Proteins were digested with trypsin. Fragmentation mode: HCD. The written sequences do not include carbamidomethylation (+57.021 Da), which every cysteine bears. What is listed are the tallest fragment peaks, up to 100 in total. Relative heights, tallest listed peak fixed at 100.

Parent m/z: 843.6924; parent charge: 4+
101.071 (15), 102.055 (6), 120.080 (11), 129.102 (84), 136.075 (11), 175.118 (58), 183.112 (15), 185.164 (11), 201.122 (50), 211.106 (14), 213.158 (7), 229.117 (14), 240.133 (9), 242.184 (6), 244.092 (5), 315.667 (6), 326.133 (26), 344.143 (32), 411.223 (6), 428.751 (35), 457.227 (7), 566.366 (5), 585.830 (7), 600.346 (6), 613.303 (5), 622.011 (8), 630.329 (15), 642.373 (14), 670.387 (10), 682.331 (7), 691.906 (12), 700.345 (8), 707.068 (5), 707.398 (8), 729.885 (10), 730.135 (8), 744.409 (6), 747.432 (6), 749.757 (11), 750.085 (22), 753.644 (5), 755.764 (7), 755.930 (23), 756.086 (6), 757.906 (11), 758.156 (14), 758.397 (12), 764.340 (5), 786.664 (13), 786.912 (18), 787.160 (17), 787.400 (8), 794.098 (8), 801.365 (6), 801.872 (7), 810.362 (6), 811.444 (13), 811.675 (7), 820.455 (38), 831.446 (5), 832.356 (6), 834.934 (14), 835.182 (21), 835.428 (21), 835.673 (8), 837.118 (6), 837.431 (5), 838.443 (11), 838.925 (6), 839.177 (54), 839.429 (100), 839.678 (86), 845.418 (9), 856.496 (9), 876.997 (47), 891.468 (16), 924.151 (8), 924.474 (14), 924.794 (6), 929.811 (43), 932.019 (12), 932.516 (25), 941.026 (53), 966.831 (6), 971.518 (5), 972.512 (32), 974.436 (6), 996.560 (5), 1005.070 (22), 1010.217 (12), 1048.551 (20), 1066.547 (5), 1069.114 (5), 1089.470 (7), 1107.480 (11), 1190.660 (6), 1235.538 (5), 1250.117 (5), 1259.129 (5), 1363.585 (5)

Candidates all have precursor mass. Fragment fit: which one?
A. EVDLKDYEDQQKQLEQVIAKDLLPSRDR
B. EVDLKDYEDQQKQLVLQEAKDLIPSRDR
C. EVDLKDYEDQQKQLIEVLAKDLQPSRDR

A, which is EVDLKDYEDQQKQLEQVIAKDLLPSRDR. Matching the b and y ions to the spectrum gives 33 for A, 31 for B and 27 for C.

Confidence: 99%
Ions assigned:
ion	m/z
y(1) +R	175.118
y(5)	630.329
y(5)²⁺	315.667
y(7) +LL	856.496
y(7)²⁺	428.751
y(8) +D	971.518
y(10)²⁺ +AK	585.830
y(11)²⁺ +I	642.373
y(12)²⁺ +V	691.906
y(13)²⁺ +Q	755.930
y(14)²⁺ +E	820.455
y(15)²⁺ +L	876.997
y(16)²⁺ +Q	941.026
y(17)²⁺ +K	1005.070
y(17)³⁺	670.387
y(18)²⁺ +Q	1069.114
y(19)³⁺ +Q	755.764
y(20)²⁺ +D	1190.660
y(20)³⁺	794.098
y(21)³⁺ +E	837.118
y(22)³⁺ +Y	891.468
y(23)³⁺ +D	929.811
y(24)³⁺ +K	972.512
y(25)⁴⁺ +L	757.906
y(26)³⁺ +D	1048.551
y(26)⁴⁺	786.664
b(2) +EV	229.117
b(3) +D	344.143
b(4) +L	457.227
b(6) +KD	700.345
b(9) +YED	1107.480
b(10) +Q	1235.538
b(11) +Q	1363.585
b(21)³⁺	839.429
b(27)³⁺	1066.547
y(5)-NH3	613.303
y(13)-NH3²⁺	747.432
y(14)-H2O²⁺	811.444
y(16)-H2O²⁺	932.019
y(16)-NH3²⁺	932.516
y(17)-NH3²⁺	996.560
b(2)-H2O	211.106
b(3)-H2O	326.133
b(6)-H2O	682.331
b(8)-H2O	974.436
b(9)-H2O	1089.470
b(13)-H2O²⁺	801.365
b(13)-NH3²⁺	801.872
b(21)-NH3²⁺	1250.117
a(1)	102.055
a(2)	201.122
precursor-H2O⁴⁺	839.177
internal VI-CO	185.164
internal VI	213.158
internal LK	242.184
internal DQ	244.092
Imm-Q	101.071
Imm-Y	136.075
y(25)⁴⁺ M+1	758.156
y(26)⁴⁺ M+1	786.912
y(26)⁴⁺ M+2	787.160